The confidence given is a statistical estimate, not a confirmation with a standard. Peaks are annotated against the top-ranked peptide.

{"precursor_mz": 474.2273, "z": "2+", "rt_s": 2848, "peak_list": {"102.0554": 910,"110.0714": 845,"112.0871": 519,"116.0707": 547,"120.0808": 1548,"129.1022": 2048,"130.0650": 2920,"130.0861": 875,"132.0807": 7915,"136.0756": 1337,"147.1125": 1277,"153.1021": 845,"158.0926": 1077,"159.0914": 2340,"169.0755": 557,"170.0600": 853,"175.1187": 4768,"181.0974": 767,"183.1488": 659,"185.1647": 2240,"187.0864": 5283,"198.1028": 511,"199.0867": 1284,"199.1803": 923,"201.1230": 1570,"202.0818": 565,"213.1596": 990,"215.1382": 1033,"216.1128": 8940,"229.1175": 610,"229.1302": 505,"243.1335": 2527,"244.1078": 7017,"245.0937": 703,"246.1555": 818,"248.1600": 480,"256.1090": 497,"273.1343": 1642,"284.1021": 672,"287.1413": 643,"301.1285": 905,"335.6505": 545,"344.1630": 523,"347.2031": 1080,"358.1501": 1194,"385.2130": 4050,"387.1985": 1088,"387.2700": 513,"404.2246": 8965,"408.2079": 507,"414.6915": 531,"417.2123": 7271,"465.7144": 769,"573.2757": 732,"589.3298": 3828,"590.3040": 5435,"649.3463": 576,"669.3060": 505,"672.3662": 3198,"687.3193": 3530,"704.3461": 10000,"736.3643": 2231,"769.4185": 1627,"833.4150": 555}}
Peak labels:
y1 +R 175.1187
y2 +A 246.1555
y3 +T 347.2031
y4 +G 404.2246
y5 +W 590.3040
y6 +N 704.3461
b2 +GW 244.1078
b3 +N 358.1501
y1-NH3 158.0926
y2-NH3 229.1302
y4-NH3 387.1985
y5-NH3 573.2757
y5-NH3²⁺ 287.1413
y6-NH3 687.3193
y6-NH3²⁺ 344.1630
a2 216.1128
parent-NH3²⁺ 465.7144
internal-WN-CO 273.1343
internal-WN 301.1285
imm R-NH3 112.0871
imm W 159.0914
Top hit: GWNWGTAR
Chance of being right: 0.99
PTMs: none
Formula: C43H58N14O11
Mass error: -1.0 ppm
Bond coverage: 6 of 7
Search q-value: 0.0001
Protein's organism: Drosophila melanogaster
Order taken from the database: G1-W2

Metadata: Sampled organism(s): Drosophila melanogaster. Proteins were subjected to digestion with trypsin. Instrument used: Q Exactive. Fragmentation used: HCD.